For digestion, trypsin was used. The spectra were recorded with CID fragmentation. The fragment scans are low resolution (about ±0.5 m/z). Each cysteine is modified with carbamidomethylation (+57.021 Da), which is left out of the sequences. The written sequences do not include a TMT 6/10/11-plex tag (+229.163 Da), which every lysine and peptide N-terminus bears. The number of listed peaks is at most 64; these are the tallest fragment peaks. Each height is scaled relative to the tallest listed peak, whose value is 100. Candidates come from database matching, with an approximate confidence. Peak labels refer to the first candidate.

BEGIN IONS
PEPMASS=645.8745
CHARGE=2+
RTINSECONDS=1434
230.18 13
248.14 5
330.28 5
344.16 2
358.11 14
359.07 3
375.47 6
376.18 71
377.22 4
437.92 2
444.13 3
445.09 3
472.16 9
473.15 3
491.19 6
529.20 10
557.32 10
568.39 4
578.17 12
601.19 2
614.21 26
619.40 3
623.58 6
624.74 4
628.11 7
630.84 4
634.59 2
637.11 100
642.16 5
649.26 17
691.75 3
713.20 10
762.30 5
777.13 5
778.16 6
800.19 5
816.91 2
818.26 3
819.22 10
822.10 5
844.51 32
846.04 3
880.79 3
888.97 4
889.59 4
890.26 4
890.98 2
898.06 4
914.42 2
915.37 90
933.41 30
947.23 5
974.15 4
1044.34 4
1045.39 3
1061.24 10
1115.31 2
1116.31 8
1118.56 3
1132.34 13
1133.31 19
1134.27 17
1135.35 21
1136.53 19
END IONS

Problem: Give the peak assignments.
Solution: 376.18 [y1]; 491.19 [y2]; 578.17 [y3]; 649.26 [y4]; 762.30 [y5]; 819.22 [y6]; 933.41 [y7]; 358.11 [b1]; 472.16 [b2]; 529.20 [b3]; 642.16 [b4]; 713.20 [b5]; 915.37 [b7]; 330.28 [a1]; 444.13 [a2]; 637.11 [p-H2O++]; 377.22 [y1 isotope]

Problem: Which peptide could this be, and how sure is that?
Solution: QNGIASDK [99%]